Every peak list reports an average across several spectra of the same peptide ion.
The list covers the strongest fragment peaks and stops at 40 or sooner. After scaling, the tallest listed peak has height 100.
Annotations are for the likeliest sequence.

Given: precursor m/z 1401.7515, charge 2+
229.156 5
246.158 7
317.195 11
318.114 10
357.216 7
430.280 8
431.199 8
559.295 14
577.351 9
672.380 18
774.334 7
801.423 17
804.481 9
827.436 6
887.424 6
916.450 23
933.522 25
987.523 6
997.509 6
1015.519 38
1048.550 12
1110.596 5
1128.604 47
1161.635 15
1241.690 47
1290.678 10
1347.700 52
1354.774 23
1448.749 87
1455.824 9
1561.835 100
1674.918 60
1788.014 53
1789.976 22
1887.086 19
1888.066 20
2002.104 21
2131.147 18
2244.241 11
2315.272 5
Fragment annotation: y2 = 246.158, y3 = 317.195, y4 = 430.280, y5 = 577.351, y7 = 804.481, y8 = 933.522, y9 = 1048.550, y10 = 1161.635, y11 = 1290.678, y12 = 1347.700, y13 = 1448.749, y14 = 1561.835, y15 = 1674.918, y16 = 1788.014, y17 = 1887.086, y18 = 2002.104, y19 = 2131.147, y20 = 2244.241, y21 = 2315.272, b3 = 357.216, b5 = 559.295, b6 = 672.380, b7 = 801.423, b8 = 916.450, b9 = 1015.519, b10 = 1128.604, b11 = 1241.690, b12 = 1354.774, b13 = 1455.824, b9-H2O = 997.509, b10-H2O = 1110.596, a9 = 987.523, DMA internal = 318.114, DMAL internal = 431.199, y17 iso1 = 1888.066
Proposed peptide: LKDMALEDVLIITGELDENLFLAAR, confident
PTMs: none; Monoisotopic mass: 2801.4885 Da

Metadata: Taxonomy: Escherichia coli. Fragmentation by HCD.